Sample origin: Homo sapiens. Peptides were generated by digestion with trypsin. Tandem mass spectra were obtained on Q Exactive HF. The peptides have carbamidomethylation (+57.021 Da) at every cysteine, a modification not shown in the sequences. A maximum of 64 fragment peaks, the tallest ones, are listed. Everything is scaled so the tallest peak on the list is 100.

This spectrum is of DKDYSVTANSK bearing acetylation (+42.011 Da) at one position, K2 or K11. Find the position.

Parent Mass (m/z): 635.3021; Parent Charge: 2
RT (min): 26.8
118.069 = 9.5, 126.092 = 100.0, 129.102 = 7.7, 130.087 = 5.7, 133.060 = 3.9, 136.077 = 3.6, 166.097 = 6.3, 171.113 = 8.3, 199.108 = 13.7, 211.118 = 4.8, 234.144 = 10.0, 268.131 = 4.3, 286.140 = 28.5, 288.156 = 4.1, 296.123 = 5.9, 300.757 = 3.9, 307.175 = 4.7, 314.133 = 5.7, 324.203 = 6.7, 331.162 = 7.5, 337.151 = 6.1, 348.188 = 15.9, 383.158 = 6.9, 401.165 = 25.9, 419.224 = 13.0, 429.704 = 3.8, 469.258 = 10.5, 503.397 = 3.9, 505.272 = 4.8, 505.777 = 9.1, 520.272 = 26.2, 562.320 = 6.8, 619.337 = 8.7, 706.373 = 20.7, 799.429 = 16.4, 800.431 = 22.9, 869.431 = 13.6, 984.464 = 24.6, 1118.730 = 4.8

The modification is assigned to K2: DK(ac)DYSVTANSK. b2 at 286.140, b3 at 401.165 and y5 at 520.272 can be explained by K2 but not by K11.

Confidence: firm
Annotation: 234.144 = y2 | 348.188 = y3 | 419.224 = y4 | 520.272 = y5 | 619.337 = y6 | 706.373 = y7 | 869.431 = y8 | 984.464 = y9 | 286.140 = b2 | 401.165 = b3 | 129.102 = y1-H2O | 130.087 = y1-NH3 | 331.162 = y3-NH3 | 268.131 = b2-H2O | 383.158 = b3-H2O | 288.156 = int SVT | 126.092 = Imm-K(ac)-NH3 | 136.077 = Imm-Y